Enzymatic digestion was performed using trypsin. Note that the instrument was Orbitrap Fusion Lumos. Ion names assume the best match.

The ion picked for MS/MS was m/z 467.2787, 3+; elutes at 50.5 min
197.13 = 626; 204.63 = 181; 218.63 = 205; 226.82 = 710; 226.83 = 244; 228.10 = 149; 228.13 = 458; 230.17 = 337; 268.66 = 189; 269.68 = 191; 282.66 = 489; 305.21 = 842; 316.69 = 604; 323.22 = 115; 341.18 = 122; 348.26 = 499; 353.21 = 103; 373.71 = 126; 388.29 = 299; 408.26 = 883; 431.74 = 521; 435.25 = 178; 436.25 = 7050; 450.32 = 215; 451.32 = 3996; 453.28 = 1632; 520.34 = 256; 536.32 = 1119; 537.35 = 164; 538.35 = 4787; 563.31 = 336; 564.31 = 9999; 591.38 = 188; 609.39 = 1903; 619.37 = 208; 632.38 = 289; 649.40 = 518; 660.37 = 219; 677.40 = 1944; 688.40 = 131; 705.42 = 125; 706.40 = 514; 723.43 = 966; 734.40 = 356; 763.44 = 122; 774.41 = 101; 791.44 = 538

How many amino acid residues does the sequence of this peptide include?
Length: 7 residues.

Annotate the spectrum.
m/z 451.32: y1 +K(tmtpro)
m/z 538.35: y2 +S
m/z 269.68: y2^2+
m/z 609.39: y3 +A
m/z 723.43: y4 +N
m/z 436.25: b1 +(tmtpro)-M
m/z 564.31: b2 +Q
m/z 677.40: b3 +I
m/z 791.44: b4 +N
m/z 520.34: y2-H2O
m/z 591.38: y3-H2O
m/z 705.42: y4-H2O
m/z 706.40: y4-NH3
m/z 353.21: y4-H2O^2+
m/z 660.37: b3-NH3
m/z 774.41: b4-NH3
m/z 408.26: a1
m/z 536.32: a2
m/z 649.40: a3
m/z 763.44: a4
m/z 228.13: int IN
m/z 305.21: tag ion

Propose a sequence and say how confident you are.
(tmtpro)-MQINASK(tmtpro)
P(correct): 99%

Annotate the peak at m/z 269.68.
It is y2^2+ at m/z 269.68: the last 2 residues (SK), charge 2+.

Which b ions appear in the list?
b1, b2, b3 and b4.

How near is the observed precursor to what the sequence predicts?
By calculation the m/z is 467.2789, which means an error of -0.5 ppm.

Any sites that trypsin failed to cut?
None present.